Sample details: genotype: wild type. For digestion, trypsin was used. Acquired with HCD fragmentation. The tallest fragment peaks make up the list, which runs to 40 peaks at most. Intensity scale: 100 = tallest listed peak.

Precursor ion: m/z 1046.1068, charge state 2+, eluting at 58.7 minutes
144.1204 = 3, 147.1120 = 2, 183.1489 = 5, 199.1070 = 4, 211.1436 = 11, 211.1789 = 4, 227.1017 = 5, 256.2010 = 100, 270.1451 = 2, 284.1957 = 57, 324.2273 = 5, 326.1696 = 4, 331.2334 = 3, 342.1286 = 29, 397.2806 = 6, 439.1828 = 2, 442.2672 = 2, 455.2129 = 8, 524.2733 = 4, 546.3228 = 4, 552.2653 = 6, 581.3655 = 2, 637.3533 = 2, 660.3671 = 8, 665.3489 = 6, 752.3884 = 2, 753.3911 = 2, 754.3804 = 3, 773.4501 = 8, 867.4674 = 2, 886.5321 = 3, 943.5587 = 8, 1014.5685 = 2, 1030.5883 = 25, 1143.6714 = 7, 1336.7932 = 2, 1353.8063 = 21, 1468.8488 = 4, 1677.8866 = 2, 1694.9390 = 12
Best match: (cam)-LLLPEDPLISGLLNSQALK [75%]
Measured neutral mass: 2090.199 Da
Assigned peaks:
y1: 147.1120
int. LP-CO: 183.1489
int. PE-CO: 199.1070
int. LP: 211.1436
int. PE: 227.1017
a2: 256.2010
b2: 284.1957
int. LLP: 324.2273
int. DPL: 326.1696
y3: 331.2334
int. PED: 342.1286
b3: 397.2806
int. PEDP: 439.1828
y4-NH3: 442.2672
int. LPED: 455.2129
y5: 546.3228
int. PEDPL: 552.2653
int. PLISGL: 581.3655
y6: 660.3671
int. PEDPLI: 665.3489
y7: 773.4501
y8: 886.5321
y9: 943.5587
y10: 1030.5883
y11: 1143.6714
y13-NH3: 1336.7932
y13: 1353.8063
y16: 1694.9390